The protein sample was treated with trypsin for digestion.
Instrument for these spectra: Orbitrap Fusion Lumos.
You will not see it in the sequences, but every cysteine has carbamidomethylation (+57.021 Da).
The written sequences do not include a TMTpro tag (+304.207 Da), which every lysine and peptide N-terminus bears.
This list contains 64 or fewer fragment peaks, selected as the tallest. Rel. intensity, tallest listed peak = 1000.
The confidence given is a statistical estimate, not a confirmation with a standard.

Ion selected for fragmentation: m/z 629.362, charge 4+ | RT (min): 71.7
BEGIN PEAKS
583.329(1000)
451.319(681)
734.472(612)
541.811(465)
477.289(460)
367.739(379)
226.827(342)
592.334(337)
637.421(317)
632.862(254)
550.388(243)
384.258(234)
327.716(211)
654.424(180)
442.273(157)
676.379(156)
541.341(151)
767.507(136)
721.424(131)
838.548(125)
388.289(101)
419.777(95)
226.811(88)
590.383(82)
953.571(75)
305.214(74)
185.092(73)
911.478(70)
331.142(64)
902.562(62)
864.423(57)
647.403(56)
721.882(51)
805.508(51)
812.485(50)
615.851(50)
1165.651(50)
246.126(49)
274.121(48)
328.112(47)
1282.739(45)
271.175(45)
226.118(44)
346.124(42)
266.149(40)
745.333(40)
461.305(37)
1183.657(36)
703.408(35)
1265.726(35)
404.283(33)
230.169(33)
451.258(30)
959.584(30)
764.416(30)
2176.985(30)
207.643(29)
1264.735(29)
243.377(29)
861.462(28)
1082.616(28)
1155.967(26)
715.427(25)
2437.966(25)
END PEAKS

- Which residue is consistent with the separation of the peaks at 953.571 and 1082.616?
  Taking the difference yields 129.045, in agreement with glutamate (E), residue mass 129.043.

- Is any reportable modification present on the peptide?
  None to report.

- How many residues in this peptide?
  Number of residues: 18.

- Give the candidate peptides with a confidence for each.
  HVLLADETVCIGPAPSVK
Certainty: confident

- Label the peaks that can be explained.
  185.092 is int. PS | 226.118 is int. GPA | 246.126 is int. CI-CO | 266.149 is int. PAP | 271.175 is b2(2+) | 274.121 is int. CI | 305.214 is intact tag | 327.716 is b3(2+) | 328.112 is int. DET-H2O | 331.142 is int. CIG | 346.124 is int. DET | 367.739 is y4(2+) | 384.258 is b4(2+) | 419.777 is b5(2+) | 442.273 is b1 | 451.319 is y1 | 477.289 is b6(2+) | 541.341 is b2 | 541.811 is b7(2+) | 550.388 is y2 | 583.329 is b8-H2O(2+) | 592.334 is b8(2+) | 632.862 is b9-H2O(2+) | 637.421 is y3 | 654.424 is b3 | 721.882 is b10(2+) | 734.472 is y4 | 767.507 is b4 | 805.508 is y5 | 838.548 is b5 | 902.562 is y6 | 953.571 is b6 | 959.584 is y7 | 1082.616 is b7 | 1165.651 is b8-H2O | 1183.657 is b8 | 1282.739 is b9

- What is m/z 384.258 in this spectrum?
  The ion observed at m/z 384.258 is b4(2+). It represents the first 4 residues (HVLL), charge 2+.

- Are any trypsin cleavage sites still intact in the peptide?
  No site was missed.